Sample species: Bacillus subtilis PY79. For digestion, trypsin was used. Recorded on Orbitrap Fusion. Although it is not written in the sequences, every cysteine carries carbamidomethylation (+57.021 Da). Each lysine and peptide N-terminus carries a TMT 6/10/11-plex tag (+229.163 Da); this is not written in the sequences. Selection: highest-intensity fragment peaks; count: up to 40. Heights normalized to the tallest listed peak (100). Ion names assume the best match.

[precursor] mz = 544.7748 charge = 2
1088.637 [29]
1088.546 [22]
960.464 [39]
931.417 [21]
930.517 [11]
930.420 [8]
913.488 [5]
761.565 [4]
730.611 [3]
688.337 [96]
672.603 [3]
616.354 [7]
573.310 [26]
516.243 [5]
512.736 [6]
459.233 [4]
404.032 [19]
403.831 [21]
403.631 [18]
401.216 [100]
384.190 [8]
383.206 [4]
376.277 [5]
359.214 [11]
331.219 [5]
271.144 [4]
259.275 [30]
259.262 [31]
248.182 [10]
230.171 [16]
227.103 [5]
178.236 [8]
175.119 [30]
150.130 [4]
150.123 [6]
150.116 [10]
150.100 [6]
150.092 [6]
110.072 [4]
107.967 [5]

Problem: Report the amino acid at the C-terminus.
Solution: It is arginine (R).

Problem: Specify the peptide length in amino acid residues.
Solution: Residues: 7.

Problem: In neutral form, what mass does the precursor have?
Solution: It comes to 1087.535 Da, via (m/z − 1.00728) × 2.

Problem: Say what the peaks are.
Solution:
  175.12 y1
  227.10 int. PE
  230.17 intact tag
  331.22 a1
  359.21 b1
  383.21 y3-H2O
  384.19 y3-NH3
  401.22 y3
  516.24 y4
  573.31 b3
  688.34 b4
  1088.55 prec

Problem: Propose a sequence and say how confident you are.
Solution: EVDDPER [fairly confident]

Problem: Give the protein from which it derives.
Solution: Glucose-1-phosphate thymidylyltransferase (rmlA, P39629), residues 135 to 141.

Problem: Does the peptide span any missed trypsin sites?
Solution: None.

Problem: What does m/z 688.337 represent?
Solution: m/z 688.337: b4, the first 4 residues (EVDD), charge 1+.